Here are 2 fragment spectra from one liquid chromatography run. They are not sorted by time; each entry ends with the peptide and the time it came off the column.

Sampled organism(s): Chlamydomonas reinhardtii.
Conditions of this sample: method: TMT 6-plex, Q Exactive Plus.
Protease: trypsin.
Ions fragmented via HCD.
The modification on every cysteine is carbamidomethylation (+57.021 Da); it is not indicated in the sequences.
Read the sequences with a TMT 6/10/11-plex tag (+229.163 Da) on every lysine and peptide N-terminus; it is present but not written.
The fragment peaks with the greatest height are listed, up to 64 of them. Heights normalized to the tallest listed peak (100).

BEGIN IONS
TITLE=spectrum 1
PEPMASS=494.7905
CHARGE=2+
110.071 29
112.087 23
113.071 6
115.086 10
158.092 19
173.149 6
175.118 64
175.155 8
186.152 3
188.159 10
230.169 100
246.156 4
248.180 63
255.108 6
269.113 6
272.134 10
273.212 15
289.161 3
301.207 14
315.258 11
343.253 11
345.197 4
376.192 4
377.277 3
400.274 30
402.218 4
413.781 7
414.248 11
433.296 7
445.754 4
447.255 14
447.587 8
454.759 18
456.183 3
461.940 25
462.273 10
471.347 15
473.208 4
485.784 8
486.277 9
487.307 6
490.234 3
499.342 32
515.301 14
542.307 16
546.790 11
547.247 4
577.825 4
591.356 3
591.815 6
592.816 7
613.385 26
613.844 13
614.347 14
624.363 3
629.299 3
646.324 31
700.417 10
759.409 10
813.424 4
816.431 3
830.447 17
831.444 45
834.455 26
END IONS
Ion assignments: [(112.087, "immonium R-NH3"), (158.092, "y1-NH3"), (175.118, "y1"), (230.169, "whole tag"), (272.134, "y2-NH3"), (289.161, "y2"), (315.258, "a1"), (343.253, "b1"), (376.192, "y3"), (400.274, "b2"), (471.347, "a3"), (473.208, "y4-NH3"), (485.784, "precursor-H2O 2+"), (486.277, "precursor-NH3 2+"), (490.234, "y4"), (499.342, "b3"), (613.385, "b4"), (629.299, "y6-NH3"), (646.324, "y6"), (700.417, "b5")]
Plausible peptides:
- IGVNSNR	secure, 99%
Eluted at 76.0 min

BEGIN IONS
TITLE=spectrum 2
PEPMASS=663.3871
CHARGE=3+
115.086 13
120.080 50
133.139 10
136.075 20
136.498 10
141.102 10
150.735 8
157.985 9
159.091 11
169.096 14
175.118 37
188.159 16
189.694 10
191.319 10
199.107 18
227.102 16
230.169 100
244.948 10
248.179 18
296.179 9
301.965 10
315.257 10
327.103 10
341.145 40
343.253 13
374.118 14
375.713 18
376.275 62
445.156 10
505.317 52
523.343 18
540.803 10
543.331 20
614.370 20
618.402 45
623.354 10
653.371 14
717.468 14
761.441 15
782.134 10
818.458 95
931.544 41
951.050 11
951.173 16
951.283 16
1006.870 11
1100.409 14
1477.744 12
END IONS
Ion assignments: [(120.080, "immonium F"), (199.107, "int(PE-CO)"), (227.102, "int(PE)"), (230.169, "whole tag"), (315.257, "a1"), (341.145, "int(PEN)"), (343.253, "b1"), (376.275, "y1"), (505.317, "y2"), (543.331, "b3"), (614.370, "b4"), (618.402, "y3"), (717.468, "y4"), (761.441, "b5"), (818.458, "b6"), (931.544, "b7")]
Plausible peptides:
- LAEAFGLPENVIEK	secure, 99%
Eluted at 198.3 min